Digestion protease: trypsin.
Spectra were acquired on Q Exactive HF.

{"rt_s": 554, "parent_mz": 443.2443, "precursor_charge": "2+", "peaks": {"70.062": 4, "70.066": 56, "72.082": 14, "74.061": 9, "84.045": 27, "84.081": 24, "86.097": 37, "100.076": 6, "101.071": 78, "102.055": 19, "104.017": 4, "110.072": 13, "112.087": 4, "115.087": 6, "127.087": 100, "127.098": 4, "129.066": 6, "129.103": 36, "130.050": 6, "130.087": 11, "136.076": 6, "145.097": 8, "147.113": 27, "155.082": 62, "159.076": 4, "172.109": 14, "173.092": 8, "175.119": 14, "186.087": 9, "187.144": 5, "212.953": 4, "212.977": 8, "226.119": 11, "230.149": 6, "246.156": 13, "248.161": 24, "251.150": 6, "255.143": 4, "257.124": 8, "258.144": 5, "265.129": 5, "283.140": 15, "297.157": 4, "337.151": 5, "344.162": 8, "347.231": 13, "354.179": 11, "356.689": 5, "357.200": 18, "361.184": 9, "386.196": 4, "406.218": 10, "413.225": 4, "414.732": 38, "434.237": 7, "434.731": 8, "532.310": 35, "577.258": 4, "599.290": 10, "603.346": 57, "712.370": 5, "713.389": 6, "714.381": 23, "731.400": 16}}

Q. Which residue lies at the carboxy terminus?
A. The residue is lysine (K).

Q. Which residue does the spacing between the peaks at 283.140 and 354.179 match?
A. The step is 71.039; alanine (A) has residue mass 71.037 and matches it.

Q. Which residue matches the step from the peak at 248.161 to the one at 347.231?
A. With a residue mass of 99.068, valine (V) matches the gap of 99.070.

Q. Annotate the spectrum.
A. 70.066: P immonium, 72.082: V immonium, 74.061: T immonium, 84.045: Q-NH3 immonium, 84.081: K-NH3 immonium, 101.071: Q immonium, 127.087: a2, 129.066: int. AG, 129.103: y1-H2O, 130.087: y1-NH3, 147.113: y1, 155.082: b2, 186.087: int. GQ, 226.119: int. PQ, 230.149: y2-H2O, 248.161: y2, 255.143: a3, 257.124: int. QAG, 258.144: y5-NH3^2, 265.129: b3-H2O, 283.140: b3, 297.157: int. PQA, 337.151: b4-NH3, 347.231: y3, 354.179: b4, 357.200: y7-H2O^2, 406.218: y8-NH3^2, 414.732: y8^2, 434.237: precursor-H2O^2, 434.731: precursor-NH3^2, 532.310: y5, 603.346: y6, 713.389: y7-H2O, 714.381: y7-NH3, 731.400: y7

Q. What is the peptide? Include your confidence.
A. GPQAGQVTK
Conf.: secure, 99%
Alternatives: none close

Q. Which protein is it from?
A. Pre-B-cell leukemia transcription factor-interacting protein 1 (PBXIP1, A6QLY7), residues 362 to 370.